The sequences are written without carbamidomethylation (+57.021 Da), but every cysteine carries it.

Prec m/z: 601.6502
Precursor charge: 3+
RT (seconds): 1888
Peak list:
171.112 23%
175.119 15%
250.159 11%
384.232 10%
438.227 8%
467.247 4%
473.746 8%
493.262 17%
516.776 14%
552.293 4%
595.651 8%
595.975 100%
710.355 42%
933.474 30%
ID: NLRPAHEGAATGERPAR
Assignment confidence: fairly high
Matched intensity: 74%
Bond coverage: 6 of 16
Ions assigned:
175.12 y1
250.16 y4++
384.23 b3
438.23 b8++
473.75 b9++
493.26 y10++
595.65 p-H2O+++
595.98 p-NH3+++
710.36 y14++

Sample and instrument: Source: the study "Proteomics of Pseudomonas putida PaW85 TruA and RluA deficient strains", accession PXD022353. The biological material was derived from Pseudomonas putida KT2440. Sample details: strain: PaW85 (KT2440 isogenic); material: whole cells; genotype: wild type; medium: M9 glucose + casamino acids; time: mid-log phase. Protein digestion was performed with trypsin. Recorded on LTQ Orbitrap XL.